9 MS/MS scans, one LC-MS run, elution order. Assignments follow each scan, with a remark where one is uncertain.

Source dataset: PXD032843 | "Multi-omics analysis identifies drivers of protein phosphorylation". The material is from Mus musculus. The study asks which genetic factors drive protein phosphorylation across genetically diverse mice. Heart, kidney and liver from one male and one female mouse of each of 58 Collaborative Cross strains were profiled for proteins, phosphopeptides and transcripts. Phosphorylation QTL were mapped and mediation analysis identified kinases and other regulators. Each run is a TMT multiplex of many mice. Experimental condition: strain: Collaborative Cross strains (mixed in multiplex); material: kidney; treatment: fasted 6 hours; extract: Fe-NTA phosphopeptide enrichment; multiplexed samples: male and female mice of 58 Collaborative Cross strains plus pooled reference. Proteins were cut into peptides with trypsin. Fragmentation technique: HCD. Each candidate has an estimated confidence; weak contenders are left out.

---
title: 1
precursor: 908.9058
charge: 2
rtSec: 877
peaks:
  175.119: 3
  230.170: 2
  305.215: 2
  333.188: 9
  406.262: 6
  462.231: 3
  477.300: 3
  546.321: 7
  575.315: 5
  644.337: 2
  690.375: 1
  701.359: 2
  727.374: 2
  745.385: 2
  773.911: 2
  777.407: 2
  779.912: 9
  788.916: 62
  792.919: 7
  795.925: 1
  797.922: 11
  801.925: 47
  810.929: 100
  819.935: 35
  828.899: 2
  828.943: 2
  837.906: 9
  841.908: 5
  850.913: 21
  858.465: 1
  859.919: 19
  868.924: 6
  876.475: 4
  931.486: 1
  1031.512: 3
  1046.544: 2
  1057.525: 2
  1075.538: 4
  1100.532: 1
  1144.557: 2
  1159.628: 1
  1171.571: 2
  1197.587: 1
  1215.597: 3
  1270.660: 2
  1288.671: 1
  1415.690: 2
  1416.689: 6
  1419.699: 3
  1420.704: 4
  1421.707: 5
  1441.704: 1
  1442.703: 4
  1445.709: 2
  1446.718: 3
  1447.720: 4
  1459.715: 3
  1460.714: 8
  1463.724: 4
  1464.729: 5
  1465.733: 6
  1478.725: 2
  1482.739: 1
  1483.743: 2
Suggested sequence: [+304.2071]-TAS[+79.9663]GSSVT[+79.9663]SLEGTR
ID confidence: more likely than not
Competing matches: [+304.2071]-TAS[+79.9663]GSSVTS[+79.9663]LEGTR [less likely]
Species: Mus musculus
What each peak is under the best match: 175.119: y1, 305.215: tag ion, 333.188: y3, 406.262: b1, 462.231: y4, 477.300: b2, 546.321: b3-H3PO4, 575.315: y5, 644.337: y6-H2O, 690.375: b5-H3PO4, 745.385: y7-H3PO4, 777.407: b6-H3PO4, 859.919: p-H3PO4(2+), 876.475: b7-H3PO4, 931.486: y9-H3PO4, 1075.538: y11-H3PO4

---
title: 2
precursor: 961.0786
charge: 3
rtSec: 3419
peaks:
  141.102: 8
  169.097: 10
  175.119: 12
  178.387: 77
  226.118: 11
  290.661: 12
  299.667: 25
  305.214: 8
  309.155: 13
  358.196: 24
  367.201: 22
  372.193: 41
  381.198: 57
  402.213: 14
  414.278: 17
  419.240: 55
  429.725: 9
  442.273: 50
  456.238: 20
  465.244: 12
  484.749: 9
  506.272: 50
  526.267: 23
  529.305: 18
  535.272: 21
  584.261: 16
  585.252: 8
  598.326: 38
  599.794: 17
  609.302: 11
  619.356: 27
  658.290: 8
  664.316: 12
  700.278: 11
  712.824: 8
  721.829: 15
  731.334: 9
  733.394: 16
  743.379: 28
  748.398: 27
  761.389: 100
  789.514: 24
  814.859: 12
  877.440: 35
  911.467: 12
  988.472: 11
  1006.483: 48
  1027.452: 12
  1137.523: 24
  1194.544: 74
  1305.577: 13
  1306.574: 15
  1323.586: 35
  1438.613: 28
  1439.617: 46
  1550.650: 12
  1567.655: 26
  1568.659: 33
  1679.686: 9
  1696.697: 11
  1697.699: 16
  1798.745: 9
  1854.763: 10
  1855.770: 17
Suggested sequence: [+304.2071]-HSS[+79.9663]YPAGTEEDEGMEEELSPFR
ID confidence: highly likely
Calculated monoisotopic mass: 2880.2122 Da | Error: +0.6 ppm | Species: Mus musculus
What each peak is: 141.102: internal-PA-CO, 169.097: internal-PA, 175.119: y1, 226.118: internal-PAG, 299.667: b3-H3PO4(2+), 305.214: tag ion, 381.198: b4-H3PO4(2+), 402.213: y3-NH3, 414.278: a1, 419.240: y3, 429.725: b5-H3PO4(2+), 442.273: b1, 465.244: b6-H3PO4(2+), 506.272: y4, 529.305: b2, 584.261: b8-H2O(2+), 585.252: internal-PAGTEE, 598.326: b3-H3PO4, 619.356: y5, 748.398: y6, 761.389: b4-H3PO4, 877.440: y7, 988.472: y8-H2O, 1006.483: y8, 1027.452: b6, 1137.523: y9, 1194.544: y10, 1305.577: y11-H2O, 1306.574: y11-H2O isotope, 1323.586: y11, 1438.613: y12, 1439.617: y12 isotope, 1567.655: y13, 1568.659: y13 isotope, 1679.686: y14-NH3, 1696.697: y14, 1697.699: y14 isotope, 1854.763: y16, 1855.770: y16 isotope

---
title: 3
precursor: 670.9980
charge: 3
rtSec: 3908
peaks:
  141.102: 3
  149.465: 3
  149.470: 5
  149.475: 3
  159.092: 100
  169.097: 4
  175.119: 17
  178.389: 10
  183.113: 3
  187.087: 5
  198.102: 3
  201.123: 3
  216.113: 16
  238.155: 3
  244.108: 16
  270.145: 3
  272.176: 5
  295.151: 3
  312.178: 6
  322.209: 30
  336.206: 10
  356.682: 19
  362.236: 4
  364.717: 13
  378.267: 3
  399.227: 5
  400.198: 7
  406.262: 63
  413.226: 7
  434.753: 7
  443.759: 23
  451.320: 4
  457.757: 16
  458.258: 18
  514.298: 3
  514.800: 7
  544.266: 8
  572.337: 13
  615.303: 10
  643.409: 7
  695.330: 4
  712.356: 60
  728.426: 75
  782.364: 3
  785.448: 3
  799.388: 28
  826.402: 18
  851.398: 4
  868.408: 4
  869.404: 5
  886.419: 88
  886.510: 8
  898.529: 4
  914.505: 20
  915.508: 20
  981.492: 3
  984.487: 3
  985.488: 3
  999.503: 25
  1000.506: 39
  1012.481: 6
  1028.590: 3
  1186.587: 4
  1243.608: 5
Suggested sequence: [+304.2071]-TPS[+79.9663]VGWLSSPAMTHR
ID confidence: highly likely
Calculated monoisotopic mass: 2009.9719 Da | Error: +0.1 ppm | Species: Mus musculus
What each peak is: 141.102: internal-PA-CO, 159.092: imm(W), 169.097: internal-PA, 175.119: y1, 183.113: internal-LS-H2O, 201.123: internal-LS, 216.113: internal-GW-CO, 244.108: internal-GW, 295.151: y2-NH3, 312.178: y2, 356.682: y6(2+), 378.267: a1, 400.198: y7(2+), 406.262: b1, 413.226: y3, 544.266: y4, 572.337: b3-H3PO4, 615.303: y5, 695.330: y6-NH3, 712.356: y6, 728.426: b5-H3PO4, 782.364: y7-NH3, 799.388: y7, 826.402: b5, 868.408: y8-H2O, 886.419: y8, 914.505: b6-H3PO4, 915.508: b6-H3PO4 isotope, 981.492: y9-H2O, 984.487: a6, 985.488: a6 isotope, 999.503: y9, 1012.481: b6

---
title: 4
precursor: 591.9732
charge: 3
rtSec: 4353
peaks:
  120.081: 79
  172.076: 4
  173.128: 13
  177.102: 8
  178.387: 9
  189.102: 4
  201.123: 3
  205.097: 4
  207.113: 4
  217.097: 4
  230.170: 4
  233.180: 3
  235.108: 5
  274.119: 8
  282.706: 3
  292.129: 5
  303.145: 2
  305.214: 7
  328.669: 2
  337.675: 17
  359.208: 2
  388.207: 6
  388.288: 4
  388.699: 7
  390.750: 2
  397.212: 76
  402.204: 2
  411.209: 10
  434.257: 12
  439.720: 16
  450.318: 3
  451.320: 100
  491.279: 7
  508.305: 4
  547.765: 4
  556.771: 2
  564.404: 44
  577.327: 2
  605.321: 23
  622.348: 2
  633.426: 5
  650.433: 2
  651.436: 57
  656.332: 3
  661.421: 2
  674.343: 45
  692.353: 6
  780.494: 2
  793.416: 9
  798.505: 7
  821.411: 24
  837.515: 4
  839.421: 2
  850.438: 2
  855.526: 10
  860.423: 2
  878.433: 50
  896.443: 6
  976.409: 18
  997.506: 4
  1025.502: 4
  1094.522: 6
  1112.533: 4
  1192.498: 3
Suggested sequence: [+304.2071]-EGNS[+79.9663]FGFSLK[+304.2071]
ID confidence: almost certain
Calculated monoisotopic mass: 1772.8995 Da | Error: -1.0 ppm | Species: Mus musculus
What each peak is: 120.081: imm(F), 172.076: internal-GN, 173.128: internal-SL-CO, 177.102: internal-FG-CO, 201.123: internal-SL, 205.097: internal-FG, 207.113: internal-FS-CO, 217.097: internal-FS-H2O, 235.108: internal-FS, 274.119: internal-GFS-H2O, 282.706: y2(2+), 292.129: internal-GFS, 305.214: tag ion, 390.750: y4-H2O(2+), 434.257: b1, 451.320: y1, 491.279: b2, 564.404: y2, 577.327: a3, 605.321: b3, 633.426: y3-H2O, 651.436: y3, 674.343: b4-H3PO4, 780.494: y4-H2O, 798.505: y4, 821.411: b5-H3PO4, 837.515: y5-H2O, 855.526: y5, 878.433: b6-H3PO4, 976.409: b6, 1025.502: b7-H3PO4, 1112.533: b8-H3PO4, 1192.498: b8-H2O

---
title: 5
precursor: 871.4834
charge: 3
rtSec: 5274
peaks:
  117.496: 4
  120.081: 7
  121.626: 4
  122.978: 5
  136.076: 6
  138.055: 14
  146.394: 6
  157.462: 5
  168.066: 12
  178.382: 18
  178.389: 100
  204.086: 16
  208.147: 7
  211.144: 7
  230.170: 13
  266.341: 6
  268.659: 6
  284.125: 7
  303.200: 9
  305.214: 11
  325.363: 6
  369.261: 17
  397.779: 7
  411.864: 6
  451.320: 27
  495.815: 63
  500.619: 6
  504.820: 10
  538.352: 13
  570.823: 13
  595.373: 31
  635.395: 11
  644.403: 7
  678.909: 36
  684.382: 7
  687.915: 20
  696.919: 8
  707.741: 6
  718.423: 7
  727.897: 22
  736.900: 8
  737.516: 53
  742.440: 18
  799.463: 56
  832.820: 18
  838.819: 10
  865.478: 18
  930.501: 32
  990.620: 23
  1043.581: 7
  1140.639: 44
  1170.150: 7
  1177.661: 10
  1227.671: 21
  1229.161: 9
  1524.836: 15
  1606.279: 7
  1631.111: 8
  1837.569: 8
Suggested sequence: [+304.2071]-K[+304.2071]PSS[+79.9663]PSLSPLMGFGSK[+304.2071]
ID confidence: highly likely
Competing matches: [+304.2071]-K[+304.2071]PS[+79.9663]SPSLSPLMGFGSK[+304.2071] [less likely]
Calculated monoisotopic mass: 2611.4266 Da | Error: +0.7 ppm | Species: Mus musculus
What each peak is under the best match: 120.081: imm(F), 211.144: internal-PL, 305.214: tag ion, 369.261: b1(2+), 451.320: y1, 495.815: b4-H3PO4(2+), 538.352: y2, 570.823: y8(2+), 595.373: y3, 644.403: b7-H3PO4(2+), 684.382: b7-H2O(2+), 687.915: b8-H3PO4(2+), 727.897: b8-H2O(2+), 736.900: b8(2+), 737.516: b1, 742.440: y4, 799.463: y5, 838.819: p-H3PO4(3+), 865.478: p-H2O(3+), 930.501: y6, 990.620: b4-H3PO4, 1043.581: y7, 1140.639: y8, 1227.671: y9, 1524.836: y12

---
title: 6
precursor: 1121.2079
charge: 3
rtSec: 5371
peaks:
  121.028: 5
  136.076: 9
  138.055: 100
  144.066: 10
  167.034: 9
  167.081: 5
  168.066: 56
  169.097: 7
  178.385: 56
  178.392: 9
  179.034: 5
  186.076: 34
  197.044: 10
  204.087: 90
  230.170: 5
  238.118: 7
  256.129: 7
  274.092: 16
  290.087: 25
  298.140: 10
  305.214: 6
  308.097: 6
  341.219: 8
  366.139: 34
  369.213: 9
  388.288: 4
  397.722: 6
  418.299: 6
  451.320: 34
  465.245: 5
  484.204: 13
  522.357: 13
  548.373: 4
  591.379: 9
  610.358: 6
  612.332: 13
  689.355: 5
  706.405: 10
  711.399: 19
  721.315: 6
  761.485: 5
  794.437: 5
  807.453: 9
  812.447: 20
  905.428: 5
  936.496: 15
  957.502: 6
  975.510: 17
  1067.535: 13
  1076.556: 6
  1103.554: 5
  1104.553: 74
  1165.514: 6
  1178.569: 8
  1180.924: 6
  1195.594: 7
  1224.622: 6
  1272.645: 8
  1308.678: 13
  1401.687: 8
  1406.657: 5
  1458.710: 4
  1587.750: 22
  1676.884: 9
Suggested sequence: [+304.2071]-GSYVTYEPAEGEPSAILQMETDS[+79.9663]AK[+304.2071]
ID confidence: almost certain
Calculated monoisotopic mass: 3360.5970 Da | Error: +1.5 ppm | Species: Mus musculus
What each peak is: 136.076: imm(Y), 238.118: internal-PSA-H2O, 256.129: internal-PSA, 298.140: internal-EPA, 305.214: tag ion, 369.213: internal-PSAI, 451.320: y1, 484.204: internal-PAEGE, 522.357: y2, 591.379: y3-H3PO4, 610.358: internal-PSAILQ, 612.332: b3, 689.355: y3, 706.405: y4-H3PO4, 711.399: b4, 794.437: b5-H2O, 807.453: y5-H3PO4, 812.447: b5, 905.428: y5, 936.496: y6-H3PO4, 957.502: b6-H2O, 975.510: b6, 1067.535: y7-H3PO4, 1076.556: a7, 1104.553: b7, 1165.514: y7, 1195.594: y8-H3PO4, 1272.645: b9, 1308.678: y9-H3PO4, 1401.687: b10, 1406.657: y9, 1458.710: b11, 1587.750: b12, 1676.884: y13-H3PO4

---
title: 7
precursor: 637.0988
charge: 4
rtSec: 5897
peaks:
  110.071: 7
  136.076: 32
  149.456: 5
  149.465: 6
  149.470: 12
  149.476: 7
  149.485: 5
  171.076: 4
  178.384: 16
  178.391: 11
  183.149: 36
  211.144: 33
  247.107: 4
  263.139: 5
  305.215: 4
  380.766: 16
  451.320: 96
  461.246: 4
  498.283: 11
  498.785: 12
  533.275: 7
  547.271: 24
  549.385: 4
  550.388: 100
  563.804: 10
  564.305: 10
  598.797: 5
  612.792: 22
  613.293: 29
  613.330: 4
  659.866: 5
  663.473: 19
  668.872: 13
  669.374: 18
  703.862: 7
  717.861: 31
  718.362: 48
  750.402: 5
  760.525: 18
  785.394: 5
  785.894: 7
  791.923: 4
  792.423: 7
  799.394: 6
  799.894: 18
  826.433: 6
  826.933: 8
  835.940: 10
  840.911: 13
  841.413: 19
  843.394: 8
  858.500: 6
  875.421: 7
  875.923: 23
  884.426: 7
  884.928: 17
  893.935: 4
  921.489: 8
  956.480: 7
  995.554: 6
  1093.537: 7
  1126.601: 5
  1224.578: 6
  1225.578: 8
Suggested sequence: [+304.2071]-S[+79.9663]SQGVLHMPLYTSPIVK[+304.2071]
ID confidence: about even
Competing matches: [+304.2071]-SS[+79.9663]QGVLHMPLYTSPIVK[+304.2071] [less likely]
Species: Mus musculus
What each peak is under the best match: 110.071: imm(H), 136.076: imm(Y), 183.149: internal-PL-CO, 211.144: internal-PL, 305.215: tag ion, 380.766: y4(2+), 451.320: y1, 498.283: b7-H3PO4(2+), 498.785: b7-H3PO4(2+) isotope, 547.271: b7(2+), 550.388: y2, 563.804: b8-H3PO4(2+), 564.305: b8-H3PO4(2+) isotope, 612.792: b8(2+), 613.293: b8(2+) isotope, 663.473: y3, 668.872: b10-H3PO4(2+), 669.374: b10-H3PO4(2+) isotope, 717.861: b10(2+), 718.362: b10(2+) isotope, 750.402: b11-H3PO4(2+), 760.525: y4, 799.394: b11(2+), 840.911: b12-H2O(2+), 841.413: b12-H2O(2+) isotope, 843.394: b5, 858.500: b6-H3PO4, 884.426: b13-H2O(2+), 956.480: b6, 995.554: b7-H3PO4, 1093.537: b7, 1126.601: b8-H3PO4, 1224.578: b8, 1225.578: b8 isotope

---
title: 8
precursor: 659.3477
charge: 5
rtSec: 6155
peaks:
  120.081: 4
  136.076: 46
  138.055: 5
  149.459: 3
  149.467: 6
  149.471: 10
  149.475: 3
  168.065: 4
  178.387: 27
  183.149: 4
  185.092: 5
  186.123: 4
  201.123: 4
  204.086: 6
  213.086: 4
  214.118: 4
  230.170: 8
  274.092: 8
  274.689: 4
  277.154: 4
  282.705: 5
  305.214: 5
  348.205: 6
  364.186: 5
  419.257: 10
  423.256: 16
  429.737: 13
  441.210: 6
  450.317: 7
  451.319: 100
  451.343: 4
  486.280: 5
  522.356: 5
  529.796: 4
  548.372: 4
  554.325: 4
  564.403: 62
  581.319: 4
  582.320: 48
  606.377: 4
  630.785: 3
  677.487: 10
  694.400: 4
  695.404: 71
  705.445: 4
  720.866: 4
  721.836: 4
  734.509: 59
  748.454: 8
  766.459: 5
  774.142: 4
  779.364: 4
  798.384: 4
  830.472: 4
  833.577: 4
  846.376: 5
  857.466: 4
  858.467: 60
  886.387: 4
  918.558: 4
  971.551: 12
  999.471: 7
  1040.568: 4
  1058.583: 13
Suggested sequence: [+304.2071]-NYLYLSPSGNTS[+79.9663]PPGSPTQNVGLLK[+304.2071]
ID confidence: less likely
Competing matches: [+304.2071]-NYLYLSPSGNTSPPGS[+79.9663]PTQNVGLLK[+304.2071] [less likely]; [+304.2071]-NYLYLSPS[+79.9663]GNTSPPGSPTQNVGLLK[+304.2071] [less likely]
What each peak is under the best match: 136.076: imm(Y), 185.092: internal-SP, 186.123: internal-NV-CO, 201.123: internal-LS, 214.118: internal-NV, 277.154: internal-YL, 282.705: y2(2+), 305.214: tag ion, 364.186: internal-YLS, 419.257: b1, 441.210: internal-PTQN, 451.319: y1, 554.325: a2, 564.403: y2, 582.320: b2, 677.487: y3, 695.404: b3, 734.509: y4, 830.472: a4, 833.577: y5, 858.467: b4, 971.551: b5, 1040.568: b6-H2O, 1058.583: b6

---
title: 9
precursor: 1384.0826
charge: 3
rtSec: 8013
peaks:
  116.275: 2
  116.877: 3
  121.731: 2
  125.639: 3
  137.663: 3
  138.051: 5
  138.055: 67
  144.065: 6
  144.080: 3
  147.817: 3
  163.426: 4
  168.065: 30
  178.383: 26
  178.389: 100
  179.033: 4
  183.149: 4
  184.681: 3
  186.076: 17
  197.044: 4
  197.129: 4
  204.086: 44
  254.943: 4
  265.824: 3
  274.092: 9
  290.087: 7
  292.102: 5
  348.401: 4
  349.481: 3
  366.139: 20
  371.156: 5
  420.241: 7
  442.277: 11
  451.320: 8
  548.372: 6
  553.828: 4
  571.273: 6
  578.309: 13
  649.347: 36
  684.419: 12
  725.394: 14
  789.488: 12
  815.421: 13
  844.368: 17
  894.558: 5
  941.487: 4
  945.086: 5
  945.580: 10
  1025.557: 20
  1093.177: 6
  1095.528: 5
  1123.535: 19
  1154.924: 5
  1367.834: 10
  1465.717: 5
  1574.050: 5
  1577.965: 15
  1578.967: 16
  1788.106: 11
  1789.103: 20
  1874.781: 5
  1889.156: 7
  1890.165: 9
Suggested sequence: [+304.2071]-DSAAPS[+79.9663]PIPASDSLSADPVVTPLPLPLK[+304.2071]PGEPGLR
ID confidence: highly likely
Calculated monoisotopic mass: 4149.2260 Da | Error: -0.0 ppm | Species: Mus musculus
What each peak is: 371.156: internal-PASD, 420.241: b1, 442.277: y4, 571.273: internal-PASDSL, 578.309: b3, 649.347: b4, 684.419: y10(2+), 725.394: y7, 789.488: y12(2+), 815.421: b6-H3PO4, 894.558: y14(2+), 945.086: y15(2+), 945.580: y15(2+) isotope, 1025.557: b8-H3PO4, 1095.528: a8, 1123.535: b8, 1367.834: y10, 1577.965: y12, 1578.967: y12 isotope, 1788.106: y14, 1789.103: y14 isotope, 1889.156: y15, 1890.165: y15 isotope